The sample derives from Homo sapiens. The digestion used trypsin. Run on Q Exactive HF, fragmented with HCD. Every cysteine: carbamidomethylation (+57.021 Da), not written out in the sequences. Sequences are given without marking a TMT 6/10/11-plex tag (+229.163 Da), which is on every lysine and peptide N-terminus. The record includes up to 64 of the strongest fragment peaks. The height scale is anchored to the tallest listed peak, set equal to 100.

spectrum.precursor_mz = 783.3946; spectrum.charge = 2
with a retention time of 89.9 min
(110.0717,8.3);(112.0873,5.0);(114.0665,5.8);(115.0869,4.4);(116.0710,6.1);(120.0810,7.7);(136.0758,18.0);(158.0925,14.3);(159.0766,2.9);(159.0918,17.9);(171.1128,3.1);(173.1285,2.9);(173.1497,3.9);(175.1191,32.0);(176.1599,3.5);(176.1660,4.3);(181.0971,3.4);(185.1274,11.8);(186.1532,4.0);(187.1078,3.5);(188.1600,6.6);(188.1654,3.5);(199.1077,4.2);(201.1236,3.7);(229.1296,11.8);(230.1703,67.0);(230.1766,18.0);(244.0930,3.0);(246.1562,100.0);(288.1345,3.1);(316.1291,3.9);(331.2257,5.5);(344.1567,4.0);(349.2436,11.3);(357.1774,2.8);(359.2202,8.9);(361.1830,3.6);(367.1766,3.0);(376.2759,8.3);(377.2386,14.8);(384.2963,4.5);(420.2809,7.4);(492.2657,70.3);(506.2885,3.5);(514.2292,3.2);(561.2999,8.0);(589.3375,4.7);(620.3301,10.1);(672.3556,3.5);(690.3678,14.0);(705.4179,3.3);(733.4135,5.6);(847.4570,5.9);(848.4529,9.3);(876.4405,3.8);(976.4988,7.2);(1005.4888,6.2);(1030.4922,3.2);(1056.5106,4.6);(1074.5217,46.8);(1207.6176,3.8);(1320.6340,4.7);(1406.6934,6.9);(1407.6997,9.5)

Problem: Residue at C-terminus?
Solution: Arginine, R.

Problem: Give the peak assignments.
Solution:
imm R-NH3	112.09
imm F	120.08
y1-NH3	158.09
imm W	159.09
internal PT-CO	171.11
internal SL-CO	173.13
y1	175.12
internal PT-H2O	181.10
internal PT	199.11
internal SL	201.12
y2-NH3	229.13
tag ion	230.17
y2	246.16
internal TW	288.13
internal WE	316.13
y3-NH3	344.16
a1	349.24
y3	361.18
b1	377.24
b2	492.27
internal PTWE	514.23
y5	561.30
b4-H2O	672.36
b4	690.37
a5	848.45
b5	876.44
b6	1005.49
y9-H2O	1056.51
y9	1074.52
b9	1320.63

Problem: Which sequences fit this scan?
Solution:
1) FDPTWESLDAR | high, 99%